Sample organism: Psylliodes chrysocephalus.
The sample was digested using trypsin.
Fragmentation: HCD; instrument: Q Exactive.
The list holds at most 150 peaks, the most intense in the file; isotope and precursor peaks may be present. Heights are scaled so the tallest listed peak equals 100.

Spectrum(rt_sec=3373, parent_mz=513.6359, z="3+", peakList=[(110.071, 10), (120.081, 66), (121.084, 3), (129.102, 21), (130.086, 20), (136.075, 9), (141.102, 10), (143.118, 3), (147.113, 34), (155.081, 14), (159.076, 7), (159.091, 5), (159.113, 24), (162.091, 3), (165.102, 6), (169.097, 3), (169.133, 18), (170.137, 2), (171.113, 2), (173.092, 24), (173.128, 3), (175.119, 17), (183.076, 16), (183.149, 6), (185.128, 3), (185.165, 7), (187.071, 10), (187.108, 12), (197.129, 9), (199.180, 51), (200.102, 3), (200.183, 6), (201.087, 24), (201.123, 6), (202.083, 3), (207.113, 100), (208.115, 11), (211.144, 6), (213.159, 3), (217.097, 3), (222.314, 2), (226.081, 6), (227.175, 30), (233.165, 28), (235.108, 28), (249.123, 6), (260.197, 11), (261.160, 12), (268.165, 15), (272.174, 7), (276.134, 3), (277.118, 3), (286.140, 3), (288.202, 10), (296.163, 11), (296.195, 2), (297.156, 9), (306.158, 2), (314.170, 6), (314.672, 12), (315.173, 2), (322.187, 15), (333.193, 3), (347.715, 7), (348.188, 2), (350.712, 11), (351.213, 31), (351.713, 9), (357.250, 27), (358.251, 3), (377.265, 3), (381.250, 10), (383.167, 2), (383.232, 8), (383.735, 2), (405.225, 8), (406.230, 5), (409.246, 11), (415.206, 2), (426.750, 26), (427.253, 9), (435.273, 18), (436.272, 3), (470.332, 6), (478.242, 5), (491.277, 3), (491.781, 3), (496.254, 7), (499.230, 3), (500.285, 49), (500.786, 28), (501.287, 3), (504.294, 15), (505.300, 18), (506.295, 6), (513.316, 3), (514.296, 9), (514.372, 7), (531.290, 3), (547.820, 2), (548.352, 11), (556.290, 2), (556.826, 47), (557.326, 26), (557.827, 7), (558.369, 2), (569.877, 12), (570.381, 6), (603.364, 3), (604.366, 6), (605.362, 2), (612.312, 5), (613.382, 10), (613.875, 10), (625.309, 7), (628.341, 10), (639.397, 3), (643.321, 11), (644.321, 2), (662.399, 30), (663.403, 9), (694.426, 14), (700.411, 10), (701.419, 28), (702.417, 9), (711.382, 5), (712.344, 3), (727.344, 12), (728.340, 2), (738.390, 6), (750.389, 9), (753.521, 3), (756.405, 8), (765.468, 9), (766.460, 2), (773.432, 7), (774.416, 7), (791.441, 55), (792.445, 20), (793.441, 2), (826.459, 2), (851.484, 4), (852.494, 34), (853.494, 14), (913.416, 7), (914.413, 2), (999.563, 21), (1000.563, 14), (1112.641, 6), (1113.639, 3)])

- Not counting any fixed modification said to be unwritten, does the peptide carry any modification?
  No.

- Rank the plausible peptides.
  EAIILFSAHSLPLK - 99%

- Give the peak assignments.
  - imm(H), 110.071
- imm(F), 120.081
- imm(F) M+1, 121.084
- y1-H2O, 129.102
- y1-NH3, 130.086
- y1, 147.113
- a2, 173.092
- b2-H2O, 183.076
- b2, 201.087
- y2, 260.197
- b3-H2O, 296.163
- b3, 314.170
- b3 M+1, 315.173
- y6++, 347.715
- y3, 357.250
- y3 M+1, 358.251
- SAHS internal, 383.167
- y7++, 383.232
- y7++ M+1, 383.735
- b4-H2O, 409.246
- y8++, 426.750
- y8++ M+1, 427.253
- y4, 470.332
- y9-H2O++, 491.277
- y9-H2O++ M+1, 491.781
- y9++, 500.285
- y9++ M+1, 500.786
- y9++ M+2, 501.287
- y10-H2O++, 547.820
- y10++, 556.826
- y10++ M+1, 557.326
- y10++ M+2, 557.827
- y11-H2O++, 604.366
- y6, 694.426
- y7, 765.468
- y8, 852.494
- y8 M+1, 853.494
- y9, 999.563
- y9 M+1, 1000.563
- y10, 1112.641
- y10 M+1, 1113.639